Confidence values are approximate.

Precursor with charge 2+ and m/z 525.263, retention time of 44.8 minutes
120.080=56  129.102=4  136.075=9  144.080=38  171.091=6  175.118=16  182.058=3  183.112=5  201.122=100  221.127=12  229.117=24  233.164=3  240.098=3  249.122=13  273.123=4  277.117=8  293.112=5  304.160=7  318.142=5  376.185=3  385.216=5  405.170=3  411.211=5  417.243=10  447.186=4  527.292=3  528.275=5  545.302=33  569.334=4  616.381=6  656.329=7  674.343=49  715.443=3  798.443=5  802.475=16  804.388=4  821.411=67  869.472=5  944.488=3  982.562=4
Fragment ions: y1 +R (175.118) | y2 +E (304.160) | y3 +L (417.243) | y4 +Q (545.302) | y5 +E (674.343) | y6 +F (821.411) | y6++ (411.211) | b2 +DL (229.117) | b3 +F (376.185) | y4-H2O (527.292) | y4-NH3 (528.275) | y5-H2O (656.329) | y6-NH3 (804.388) | a2 (201.122) | FE-CO internal (249.122) | FE internal (277.117) | F immonium (120.080)
Best hit: DLFEQLER, 45%; DIFEQLER, 45%
These differ only by I and L, which have the same mass.
Neutral mass: 1048.511 Da

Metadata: Biological source: Caenorhabditis elegans. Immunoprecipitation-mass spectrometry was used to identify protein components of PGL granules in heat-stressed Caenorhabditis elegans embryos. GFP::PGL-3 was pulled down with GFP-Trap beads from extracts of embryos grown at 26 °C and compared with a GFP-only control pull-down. Sample conditions: material: embryos; treatment: heat stress (26 °C); extract: GFP-Trap immunoprecipitation. Peptides were generated by digestion with trypsin. MS/MS on Orbitrap Exploris 480, fragmentation by HCD.